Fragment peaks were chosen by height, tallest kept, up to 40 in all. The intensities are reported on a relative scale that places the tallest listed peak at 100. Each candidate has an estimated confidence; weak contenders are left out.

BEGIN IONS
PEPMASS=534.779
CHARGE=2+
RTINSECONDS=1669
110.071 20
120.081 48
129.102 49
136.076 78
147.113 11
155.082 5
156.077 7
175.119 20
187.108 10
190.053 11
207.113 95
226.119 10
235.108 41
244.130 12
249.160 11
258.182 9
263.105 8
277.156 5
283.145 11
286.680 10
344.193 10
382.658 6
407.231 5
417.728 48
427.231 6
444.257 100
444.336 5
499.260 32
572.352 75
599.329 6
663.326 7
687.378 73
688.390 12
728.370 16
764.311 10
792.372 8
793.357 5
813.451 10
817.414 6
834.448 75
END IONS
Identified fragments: 175.119 [y1 +R], 444.257 [y4 +PTA], 572.352 [y5 +K], 286.680 [y5++], 687.378 [y6 +D], 344.193 [y6++], 834.448 [y7 +F], 417.728 [y7++], 499.260 [y8++ +Y], 235.108 [b2 +AY], 427.231 [y4-NH3], 817.414 [y7-NH3], 207.113 [a2], 244.130 [internal DK], 263.105 [internal FD], 120.081 [imm. F], 136.076 [imm. Y]
Assignment: AYFDKPTAR
P(correct): 99%
Molecular formula: C49H73N13O14 | Matched intensity: 75% | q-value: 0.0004 | Measured neutral mass: 1067.543 Da | Termini: one end was not made by the enzyme

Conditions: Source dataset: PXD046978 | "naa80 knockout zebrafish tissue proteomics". Species: Danio rerio. Conditions of this sample: material: gut; genotype: wild type. Digestion was done with trypsin. MS/MS on Orbitrap Exploris 480, fragmentation by HCD.